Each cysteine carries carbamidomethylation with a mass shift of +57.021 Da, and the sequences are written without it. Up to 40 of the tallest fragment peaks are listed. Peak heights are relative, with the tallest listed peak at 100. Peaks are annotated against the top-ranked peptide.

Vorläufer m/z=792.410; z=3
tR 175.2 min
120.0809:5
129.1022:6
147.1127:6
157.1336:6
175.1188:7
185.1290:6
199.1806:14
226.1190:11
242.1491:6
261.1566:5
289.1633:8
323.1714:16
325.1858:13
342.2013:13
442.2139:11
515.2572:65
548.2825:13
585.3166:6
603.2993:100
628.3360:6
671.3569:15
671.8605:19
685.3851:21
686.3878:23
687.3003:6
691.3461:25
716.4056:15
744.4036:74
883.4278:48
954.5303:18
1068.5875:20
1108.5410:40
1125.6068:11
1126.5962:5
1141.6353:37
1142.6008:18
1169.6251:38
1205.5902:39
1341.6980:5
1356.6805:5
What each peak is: 175.1188 (y1), 289.1633 (y2), 515.2572 (y4), 687.3003 (y6), 883.4278 (y8), 442.2139 (y8^2+), 1108.5410 (y10), 1205.5902 (y11), 603.2993 (y11^2+), 548.2825 (b4), 323.1714 (b5^2+), 744.4036 (b6), 954.5303 (b8), 1068.5875 (b9), 1169.6251 (b10), 585.3166 (b10^2+), 716.4056 (a6), 1141.6353 (a10), 226.1190 (int(PQ)), 325.1858 (int(PLN))
Suggested sequence: RYEVPVPLNTPPQPVGDPENR picked at isotope +1
Certainty: fairly high, 90%
PTMs: none
Elemental formula: C105H164N30O33
Monoisotopic mass: 2373.2077 Da
Intensity explained: 72%
Backbone bonds with an ion: 12 of 20
Order not shown by the fragments: R1-V4, P7-L8, P12-Q13, P14-V15, G16-D17, P18-E19

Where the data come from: Organism of origin: Homo sapiens. Conditions of this sample: fraction: 06. Digestion of the proteins employed trypsin. Spectra were acquired by HCD fragmentation.